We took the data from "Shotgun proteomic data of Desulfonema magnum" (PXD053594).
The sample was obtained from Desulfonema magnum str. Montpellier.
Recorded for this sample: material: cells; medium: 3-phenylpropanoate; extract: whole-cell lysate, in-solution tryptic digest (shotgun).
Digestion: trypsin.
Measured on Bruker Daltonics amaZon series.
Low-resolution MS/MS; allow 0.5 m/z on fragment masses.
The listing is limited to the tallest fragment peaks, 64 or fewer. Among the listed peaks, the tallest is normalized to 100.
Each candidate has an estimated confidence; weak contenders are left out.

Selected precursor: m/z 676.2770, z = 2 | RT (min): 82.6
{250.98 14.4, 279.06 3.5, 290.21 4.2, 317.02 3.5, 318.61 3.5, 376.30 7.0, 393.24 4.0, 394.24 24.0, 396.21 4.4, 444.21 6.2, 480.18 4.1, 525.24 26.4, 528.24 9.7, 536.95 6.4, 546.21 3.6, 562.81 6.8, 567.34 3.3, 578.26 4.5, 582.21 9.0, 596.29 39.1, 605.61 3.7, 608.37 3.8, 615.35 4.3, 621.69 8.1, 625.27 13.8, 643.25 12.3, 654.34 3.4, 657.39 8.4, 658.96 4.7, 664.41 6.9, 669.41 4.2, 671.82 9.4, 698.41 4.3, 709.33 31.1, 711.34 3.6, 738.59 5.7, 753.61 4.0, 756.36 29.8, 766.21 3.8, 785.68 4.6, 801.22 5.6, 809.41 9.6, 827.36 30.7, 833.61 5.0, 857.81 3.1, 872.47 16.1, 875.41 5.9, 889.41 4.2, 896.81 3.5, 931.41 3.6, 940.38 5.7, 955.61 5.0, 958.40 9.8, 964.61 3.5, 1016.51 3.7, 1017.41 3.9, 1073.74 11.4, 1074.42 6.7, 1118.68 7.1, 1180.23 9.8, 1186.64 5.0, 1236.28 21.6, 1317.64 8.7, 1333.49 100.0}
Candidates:
* DYGGSYLAMC(+57.02)SK	very strong
Formula: C57H86N14O20S2
Cleavages seen: 8 of 11
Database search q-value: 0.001
Protein match: Propionyl-CoA carboxylase beta chain (pccB, A0A975BR10)
Protein positions: 405-416
Observed mass: 1350.539 Da
Labelled peaks:
596.29,y(5)
709.33,y(6)
827.36,b(8)
756.36,b(7)
525.24,y(4)
394.24,y(3)
872.47,y(7)
250.98,a(2)
625.27,b(6)-H2O
643.25,b(6)
958.40,b(9)
528.24,y(10)-H2O^2+
809.41,b(8)-H2O
940.38,b(9)-H2O
578.26,y(5)-H2O
615.35,a(6)
480.18,b(5)
393.24,b(4)
1016.51,y(9)
279.06,b(2)